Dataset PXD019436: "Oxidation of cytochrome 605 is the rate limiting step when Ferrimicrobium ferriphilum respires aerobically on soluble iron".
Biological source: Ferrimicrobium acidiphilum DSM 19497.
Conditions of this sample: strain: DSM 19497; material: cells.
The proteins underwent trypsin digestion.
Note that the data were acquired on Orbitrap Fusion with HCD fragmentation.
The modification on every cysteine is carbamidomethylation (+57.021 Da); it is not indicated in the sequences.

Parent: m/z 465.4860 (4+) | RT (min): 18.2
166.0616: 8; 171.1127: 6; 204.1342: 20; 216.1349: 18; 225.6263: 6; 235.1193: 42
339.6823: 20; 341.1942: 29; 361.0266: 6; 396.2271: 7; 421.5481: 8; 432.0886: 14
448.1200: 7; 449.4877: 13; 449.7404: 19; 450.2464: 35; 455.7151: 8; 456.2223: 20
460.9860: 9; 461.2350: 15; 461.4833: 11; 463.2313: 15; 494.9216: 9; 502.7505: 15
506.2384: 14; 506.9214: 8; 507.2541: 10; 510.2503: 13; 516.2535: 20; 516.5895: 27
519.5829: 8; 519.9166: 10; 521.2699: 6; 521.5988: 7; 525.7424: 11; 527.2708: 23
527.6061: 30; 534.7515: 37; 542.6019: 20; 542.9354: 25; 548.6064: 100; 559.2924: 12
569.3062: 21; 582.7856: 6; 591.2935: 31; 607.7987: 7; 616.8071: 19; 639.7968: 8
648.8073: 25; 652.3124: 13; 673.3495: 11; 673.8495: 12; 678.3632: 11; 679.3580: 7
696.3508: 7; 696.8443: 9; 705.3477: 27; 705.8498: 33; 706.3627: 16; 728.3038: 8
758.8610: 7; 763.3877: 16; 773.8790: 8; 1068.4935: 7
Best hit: SKPHLN[Deamidated]IGTM[Oxidation]GHIDHGK (99%)
Chemical formula: C79H127N25O25S | Intensity explained: 77% | Bond coverage: 14 of 16 | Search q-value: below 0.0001 | Protein match: Elongation factor Tu (tuf, A0A0D8FWX0)
Peak identities:
171.1127	IG internal
204.1342	y(2)
216.1349	b(2)
225.6263	b(4)^2
235.1193	PH internal
339.6823	b(6)^2
341.1942	y(3)
396.2271	b(7)^2
449.4877	p-CH4SO^4
449.7404	p-CH4SO^4 iso1
450.2464	b(4)
455.7151	y(8)^2
456.2223	y(4)
460.9860	p-H2O^4
461.2350	p-NH3^4
461.4833	p-NH3^4 iso1
463.2313	PHLN[Deamidated] internal
502.7505	y(10)-CH4SO^2
506.2384	y(9)^2
506.9214	b(14)^3
507.2541	b(14)^3 iso1
516.2535	y(14)^3
516.5895	y(14)^3 iso1
525.7424	y(10)-H2O^2
534.7515	y(10)^2
548.6064	y(15)^3
559.2924	y(11)-CH4SO^2
569.3062	y(5)
582.7856	y(11)-NH3^2
591.2935	y(11)^2
616.8071	y(12)-CH4SO^2
639.7968	y(12)-H2O^2
648.8073	y(12)^2
673.3495	y(13)-CH4SO^2
673.8495	y(13)-CH4SO^2 iso1
678.3632	b(6)
696.3508	y(13)-H2O^2
705.3477	y(13)^2
705.8498	y(13)^2 iso1
706.3627	y(6)
763.3877	y(7)
773.8790	y(14)^2
1068.4935	y(10)